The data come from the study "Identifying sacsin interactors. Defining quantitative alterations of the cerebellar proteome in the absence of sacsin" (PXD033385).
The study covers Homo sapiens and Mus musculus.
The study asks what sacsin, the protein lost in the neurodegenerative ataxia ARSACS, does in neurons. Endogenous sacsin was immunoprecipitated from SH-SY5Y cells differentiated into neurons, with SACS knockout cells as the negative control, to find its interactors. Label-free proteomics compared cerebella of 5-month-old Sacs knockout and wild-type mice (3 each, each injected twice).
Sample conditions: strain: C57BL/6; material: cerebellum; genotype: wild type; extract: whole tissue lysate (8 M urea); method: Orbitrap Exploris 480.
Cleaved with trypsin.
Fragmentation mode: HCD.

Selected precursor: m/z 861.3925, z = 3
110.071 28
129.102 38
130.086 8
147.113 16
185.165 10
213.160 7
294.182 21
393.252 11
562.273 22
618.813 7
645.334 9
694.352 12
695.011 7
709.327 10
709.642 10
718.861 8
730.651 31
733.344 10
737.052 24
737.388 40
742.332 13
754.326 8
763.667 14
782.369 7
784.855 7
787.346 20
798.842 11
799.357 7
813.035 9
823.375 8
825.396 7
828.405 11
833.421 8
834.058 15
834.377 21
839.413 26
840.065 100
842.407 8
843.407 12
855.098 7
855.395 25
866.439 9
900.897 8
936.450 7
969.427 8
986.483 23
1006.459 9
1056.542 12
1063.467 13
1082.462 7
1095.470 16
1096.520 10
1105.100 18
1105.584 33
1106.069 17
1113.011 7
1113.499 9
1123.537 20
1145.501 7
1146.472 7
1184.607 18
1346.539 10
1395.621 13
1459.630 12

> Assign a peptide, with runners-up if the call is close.
DRWNNTPM(+15.99)DEALHFGHHDVFK
How sure: 99%
Competing matches: nothing close

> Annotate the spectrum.
- H immonium, 110.07
- y1-H2O, 129.10
- y1-NH3, 130.09
- y1, 147.11
- y2, 294.18
- y3, 393.25
- y9 2+, 562.27
- y10 2+, 618.81
- y5, 645.33
- y12 2+, 718.86
- b6, 787.35
- b13 2+, 798.84
- y7, 839.41
- precursor-CH4SO 3+, 840.07
- precursor-H2O 3+, 855.40
- b15 2+, 900.90
- b16 2+, 969.43
- y8, 986.48
- b9-CH4SO, 1082.46
- b18 2+, 1095.47
- y9, 1123.54
- b9, 1146.47
- b11, 1346.54
- b12-CH4SO, 1395.62
- b12, 1459.63

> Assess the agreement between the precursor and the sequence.
That is an error of 0.0 ppm, since the calculated m/z is 861.3925.

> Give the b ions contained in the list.
b6, b9, b11, b12, b13, b15, b16 and b18.